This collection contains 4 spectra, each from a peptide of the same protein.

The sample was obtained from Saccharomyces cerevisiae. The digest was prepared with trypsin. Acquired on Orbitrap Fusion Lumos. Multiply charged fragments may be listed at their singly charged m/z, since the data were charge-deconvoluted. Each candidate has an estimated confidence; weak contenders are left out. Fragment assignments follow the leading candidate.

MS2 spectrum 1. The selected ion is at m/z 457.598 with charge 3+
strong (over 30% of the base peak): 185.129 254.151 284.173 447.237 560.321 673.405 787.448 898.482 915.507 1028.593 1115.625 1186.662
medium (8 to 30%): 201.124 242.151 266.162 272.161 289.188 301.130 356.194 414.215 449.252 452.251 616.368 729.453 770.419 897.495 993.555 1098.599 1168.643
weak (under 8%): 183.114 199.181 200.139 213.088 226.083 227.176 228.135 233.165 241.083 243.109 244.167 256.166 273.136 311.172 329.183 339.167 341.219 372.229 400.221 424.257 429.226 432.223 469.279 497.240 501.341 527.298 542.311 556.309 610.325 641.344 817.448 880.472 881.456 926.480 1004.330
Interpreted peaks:
| m/z | ion |
|---|---|
| 183.114 | int. SL-18 |
| 185.129 | b2 |
| 199.181 | int. LL-28 |
| 200.139 | int. NL-28 |
| 201.124 | int. SL |
| 227.176 | int. LL |
| 228.135 | int. NL |
| 242.151 | int. LQ |
| 243.109 | int. QN |
| 254.151 | int. LAS-18 |
| 256.166 | b3 |
| 266.162 | y2-18 |
| 272.161 | int. LAS |
| 273.136 | int. YH-28 |
| 284.173 | y2 |
| 301.130 | int. YH |
| 311.172 | int. SLQ-18 |
| 329.183 | int. SLQ |
| 341.219 | int. NLL |
| 356.194 | int. LQN |
| 400.221 | int. ASLQ |
| 414.215 | int. LYH |
| 429.226 | y3-18 |
| 447.237 | y3 |
| 469.279 | int. LQNL |
| 527.298 | int. LLYH |
| 542.311 | y4-18 |
| 560.321 | y4 |
| 673.405 | y5 |
| 770.419 | y6-17 |
| 787.448 | y6 |
| 898.482 | y7-17 |
| 915.507 | y7 |
| 1028.593 | y8 |
| 1098.599 | y9-17 |
| 1115.625 | y9 |
| 1168.643 | y10-18 |
| 1186.662 | y10 |
Best match: ALASLQNLLYHK
Confidence in the match: confident

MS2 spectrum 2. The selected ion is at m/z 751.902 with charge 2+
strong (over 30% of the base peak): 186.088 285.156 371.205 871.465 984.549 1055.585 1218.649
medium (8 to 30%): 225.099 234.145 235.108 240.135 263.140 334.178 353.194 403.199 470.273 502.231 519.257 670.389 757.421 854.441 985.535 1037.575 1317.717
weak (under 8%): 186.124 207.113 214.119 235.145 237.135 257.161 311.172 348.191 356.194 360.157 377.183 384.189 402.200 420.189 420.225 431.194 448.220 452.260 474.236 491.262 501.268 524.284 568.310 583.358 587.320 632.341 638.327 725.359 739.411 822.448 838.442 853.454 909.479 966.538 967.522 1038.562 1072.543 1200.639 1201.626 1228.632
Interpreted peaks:
| m/z | ion |
|---|---|
| 186.088 | b2 |
| 186.124 | int. NV-28 |
| 207.113 | int. YA-28 |
| 214.119 | int. NV |
| 225.099 | int. HS |
| 234.145 | y2 |
| 235.108 | int. YA |
| 235.145 | int. VY-28 |
| 237.135 | int. VH |
| 257.161 | a3 |
| 263.140 | int. VY |
| 285.156 | b3 |
| 334.178 | int. VYA |
| 348.191 | int. YAL |
| 353.194 | y3-18 |
| 371.205 | y3 |
| 377.183 | int. NVY |
| 402.200 | int. LNSS |
| 420.225 | a4 |
| 431.194 | b4-17 |
| 448.220 | b4 |
| 452.260 | y4-18 |
| 470.273 | y4 |
| 491.262 | a5 |
| 502.231 | b5-17 |
| 519.257 | b5 |
| 583.358 | y5 |
| 632.341 | b6 |
| 670.389 | y6 |
| 739.411 | y7-18 |
| 757.421 | y7 |
| 853.454 | y8-18 |
| 854.441 | y8-17 |
| 871.465 | y8 |
| 966.538 | y9-18 |
| 967.522 | y9-17 |
| 984.549 | y9 |
| 1037.575 | y10-18 |
| 1038.562 | y10-17 |
| 1055.585 | y10 |
| 1200.639 | y11-18 |
| 1201.626 | y11-17 |
| 1218.649 | y11 |
| 1317.717 | y12 |
Best match: ANVYALNSSLVHSK
Confidence in the match: confident

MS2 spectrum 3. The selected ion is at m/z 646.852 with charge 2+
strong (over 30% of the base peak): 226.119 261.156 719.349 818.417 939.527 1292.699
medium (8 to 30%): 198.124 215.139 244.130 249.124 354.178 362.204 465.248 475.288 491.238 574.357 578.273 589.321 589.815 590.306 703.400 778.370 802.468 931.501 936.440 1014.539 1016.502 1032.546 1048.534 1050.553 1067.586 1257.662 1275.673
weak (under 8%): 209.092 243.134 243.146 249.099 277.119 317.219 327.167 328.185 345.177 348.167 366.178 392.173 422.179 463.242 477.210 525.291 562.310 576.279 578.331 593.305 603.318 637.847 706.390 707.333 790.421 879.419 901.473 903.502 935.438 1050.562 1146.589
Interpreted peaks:
| m/z | ion |
|---|---|
| 198.124 | a2 |
| 209.092 | b2-17 |
| 215.139 | int. LT |
| 226.119 | b2 |
| 243.146 | y2-18 |
| 244.130 | y2-17 |
| 261.156 | y2 |
| 328.185 | int. VEV |
| 345.177 | y3-17 |
| 348.167 | int. HVE-18 |
| 354.178 | b3 |
| 362.204 | y3 |
| 366.178 | int. HVE |
| 463.242 | a4 |
| 465.248 | int. HVEV |
| 475.288 | y4 |
| 491.238 | b4 |
| 525.291 | y9-18(2+) |
| 562.310 | a5 |
| 574.357 | y5 |
| 589.321 | y10-18(2+) |
| 589.815 | y10-17(2+) |
| 590.306 | b5 |
| 637.847 | precursor-18(2+) |
| 703.400 | y6 |
| 719.349 | b6 |
| 790.421 | a7 |
| 802.468 | y7 |
| 818.417 | b7 |
| 903.502 | a8 |
| 931.501 | b8 |
| 939.527 | y8 |
| 1014.539 | b9-18 |
| 1032.546 | b9 |
| 1050.562 | y9-17 |
| 1067.586 | y9 |
| 1146.589 | b10 |
| 1292.699 | precursor |
Best match: PQQHVEVLTNK
Confidence in the match: confident

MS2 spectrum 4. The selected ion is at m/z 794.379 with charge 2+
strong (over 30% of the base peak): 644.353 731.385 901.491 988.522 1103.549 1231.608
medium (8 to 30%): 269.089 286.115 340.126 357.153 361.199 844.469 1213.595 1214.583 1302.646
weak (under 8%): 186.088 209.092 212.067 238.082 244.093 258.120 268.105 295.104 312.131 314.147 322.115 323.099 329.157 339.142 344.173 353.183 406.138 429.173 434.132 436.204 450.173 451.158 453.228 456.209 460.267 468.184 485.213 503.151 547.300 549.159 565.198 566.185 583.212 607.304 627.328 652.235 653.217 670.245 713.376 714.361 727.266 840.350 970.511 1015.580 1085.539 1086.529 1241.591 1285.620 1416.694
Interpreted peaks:
| m/z | ion |
|---|---|
| 186.088 | int. NA |
| 244.093 | int. QD |
| 258.120 | a3 |
| 268.105 | b3-18 |
| 269.089 | b3-17 |
| 286.115 | b3 |
| 314.147 | int. NAQ |
| 329.157 | a4 |
| 339.142 | b4-18 |
| 340.126 | b4-17 |
| 344.173 | y2-17 |
| 357.153 | b4 |
| 361.199 | y2 |
| 429.173 | int. NAQD |
| 460.267 | y3 |
| 468.184 | b5-17 |
| 485.213 | b5 |
| 547.300 | y4 |
| 583.212 | b6-17 |
| 607.304 | y11-18(2+) |
| 627.328 | y5-17 |
| 644.353 | y5 |
| 670.245 | b7-17 |
| 713.376 | y6-18 |
| 714.361 | y6-17 |
| 727.266 | b8-17 |
| 731.385 | y6 |
| 840.350 | b9-17 |
| 844.469 | y7 |
| 901.491 | y8 |
| 970.511 | y9-18 |
| 988.522 | y9 |
| 1085.539 | y10-18 |
| 1086.529 | y10-17 |
| 1103.549 | y10 |
| 1213.595 | y11-18 |
| 1214.583 | y11-17 |
| 1231.608 | y11 |
| 1285.620 | y12-17 |
| 1302.646 | y12 |
| 1416.694 | y13 |
Best match: GNNAQDSGISPSVWR
Confidence in the match: confident

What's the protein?
Methionine--tRNA ligase, cytoplasmic (MES1, P00958).

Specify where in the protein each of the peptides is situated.
ALASLQNLLYHK (83-94), PQQHVEVLTNK (97-107), ANVYALNSSLVHSK (129-142), GNNAQDSGISPSVWR (536-550).

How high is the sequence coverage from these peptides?
Sequence coverage: 52/751 residues, 7%.